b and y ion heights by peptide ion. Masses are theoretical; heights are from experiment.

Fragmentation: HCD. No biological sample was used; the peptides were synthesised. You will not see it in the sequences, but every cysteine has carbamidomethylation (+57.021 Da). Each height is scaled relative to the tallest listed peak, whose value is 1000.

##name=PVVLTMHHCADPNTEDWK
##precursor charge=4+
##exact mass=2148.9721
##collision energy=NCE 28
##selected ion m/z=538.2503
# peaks
"147.113","93" y1
"197.128","329" b2
"296.197","187" b3
"333.192","502" y2
"339.658","65" y5++
"359.177","34" b9+++
"382.856","12" b10+++
"389.718","10" b7++
"409.281","43" b4
"421.199","549" b11+++
"445.206","177" y7++
"448.219","162" y3
"453.550","14" b12+++
"458.247","49" b8++
"491.564","18" b13+++
"510.329","20" b5
"525.247","43" b14+++
"573.781","57" b10++
"577.262","174" y4
"631.294","1000" b11++
"678.309","306" y5
"679.821","45" b12++
"736.842","117" b13++
"792.352","82" y6
"889.405","80" y7
"1261.582","18" b11

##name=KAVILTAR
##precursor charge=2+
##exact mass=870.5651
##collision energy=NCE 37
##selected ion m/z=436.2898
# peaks
"175.119","701" y1
"200.139","165" b2
"246.156","62" y2
"299.208","82" b3
"347.204","202" y3
"412.292","37" b4
"460.288","574" y4
"573.372","757" y5
"672.440","898" y6
"743.477","1000" y7

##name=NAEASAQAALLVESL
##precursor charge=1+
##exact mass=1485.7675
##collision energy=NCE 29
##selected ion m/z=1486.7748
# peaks
"186.087","46" b2
"315.130","89" b3
"386.167","134" b4
"473.199","70" b5
"544.236","213" b6
"672.295","188" b7
"743.332","622" b8
"814.369","1000" b9
"927.453","998" b10
"1040.537","734" b11
"1139.605","357" b12
"1268.648","76" b13

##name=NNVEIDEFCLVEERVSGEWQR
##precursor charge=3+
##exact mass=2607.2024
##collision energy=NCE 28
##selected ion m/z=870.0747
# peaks
"175.119","42" y1
"229.093","606" b2
"328.162","292" b3
"457.204","124" b4
"489.257","43" y3
"573.786","47" y9++
"638.307","66" y10++
"687.842","41" y11++
"744.384","64" y12++
"762.353","18" y6
"824.399","117" y13++
"897.933","235" y14++
"962.455","274" y15++
"1019.968","659" y16++
"1076.510","651" y17++
"1141.031","1000" y18++
"1190.566","392" y19++

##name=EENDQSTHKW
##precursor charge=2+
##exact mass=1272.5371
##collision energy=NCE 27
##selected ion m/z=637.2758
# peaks
"205.097","322" y1
"259.092","432" b2
"333.192","797" y2
"373.135","84" b3
"470.251","354" y3
"488.162","178" b4
"508.233","812" y8++
"535.231","385" b9++
"571.299","265" y4
"572.755","319" y9++
"658.331","624" y5
"786.389","474" y6
"901.416","495" y7
"941.360","223" b8
"1015.459","1000" y8
"1069.454","380" b9